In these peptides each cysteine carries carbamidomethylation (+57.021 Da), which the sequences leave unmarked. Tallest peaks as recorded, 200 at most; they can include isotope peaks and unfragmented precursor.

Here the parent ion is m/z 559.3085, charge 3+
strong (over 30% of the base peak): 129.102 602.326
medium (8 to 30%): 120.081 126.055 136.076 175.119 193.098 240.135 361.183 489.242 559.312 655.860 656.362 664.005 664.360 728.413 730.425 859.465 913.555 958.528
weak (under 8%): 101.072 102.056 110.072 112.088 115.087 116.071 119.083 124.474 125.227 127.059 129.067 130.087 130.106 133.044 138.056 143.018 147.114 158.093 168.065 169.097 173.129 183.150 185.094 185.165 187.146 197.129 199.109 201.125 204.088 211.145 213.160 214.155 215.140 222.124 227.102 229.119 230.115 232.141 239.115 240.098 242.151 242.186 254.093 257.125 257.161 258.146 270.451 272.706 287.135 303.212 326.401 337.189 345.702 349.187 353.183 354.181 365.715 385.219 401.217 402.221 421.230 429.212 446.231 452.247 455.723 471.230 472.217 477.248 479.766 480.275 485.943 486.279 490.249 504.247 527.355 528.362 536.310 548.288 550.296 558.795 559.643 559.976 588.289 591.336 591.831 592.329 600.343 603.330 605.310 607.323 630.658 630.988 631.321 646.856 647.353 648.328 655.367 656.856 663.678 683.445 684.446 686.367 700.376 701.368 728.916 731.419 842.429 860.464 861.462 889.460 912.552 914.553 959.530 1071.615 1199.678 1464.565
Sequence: GYKQQLVEKLQGER
Confidence: 99%
Alternative assignments: none found
Calculated monoisotopic mass: 1674.9053 Da
Error: -1.0 ppm
Protein match: Cell division cycle and apoptosis regulator protein 1 (CCAR1, Q8IX12)
Protein positions: 592-605
Taxon: Homo sapiens
Neutral mass: 1674.904 Da
Order not fixed by the main ion series: G1-Y2, G12-E13
Peak identities:
imm. Q	101.07
imm. E	102.06
imm. R-NH3	112.09
imm. Y	136.08
y(1)-NH3	158.09
y(1)	175.12
int. LV-CO	185.17
a(2)	193.10
int. VE-CO	201.13
int. LV	213.16
int. QL-CO	214.16
int. VE	229.12
int. EK-H2O	240.14
int. QL	242.15
int. KL	242.19
int. QQ	257.13
int. KQ	257.16
int. EK	258.15
y(2)-NH3	287.14
b(3)	349.19
y(3)	361.18
y(6)++	365.72
int. KQQ	385.22
y(7)-H2O++	421.23
y(4)-H2O	471.23
y(4)-NH3	472.22
b(4)	477.25
y(8)++	479.77
y(4)	489.24
y(4) M+1	490.25
y(9)++	536.31
precursor+++	559.31
precursor+++ M+1	559.64
precursor+++ M+2	559.98
b(5)-NH3	588.29
y(10)-H2O++	591.34
y(10)-NH3++	591.83
y(10)-NH3++ M+1	592.33
y(10)++	600.34
y(5)	602.33
y(5) M+1	603.33
b(5)	605.31
y(11)-H2O++	655.37
y(11)-NH3++	655.86
y(11)-NH3++ M+1	656.36
y(11)++	664.36
b(6)-H2O	700.38
b(6)-NH3	701.37
y(12)++	728.41
y(12)++ M+1	728.92
y(6)	730.43
y(7)-NH3	842.43
y(7)	859.47
y(7) M+1	860.46
y(7) M+2	861.46
y(8)	958.53
y(8) M+1	959.53
y(9)	1071.62
y(10)	1199.68

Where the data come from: This one is from Homo sapiens. Recorded for this sample: material: peripheral blood mononuclear cells; treatment: inflammatory stimulation plus dexamethasone; extract: nuclear proteins; method: Q Exactive LC-MS/MS. Digest: trypsin. Note that fragmentation was by HCD.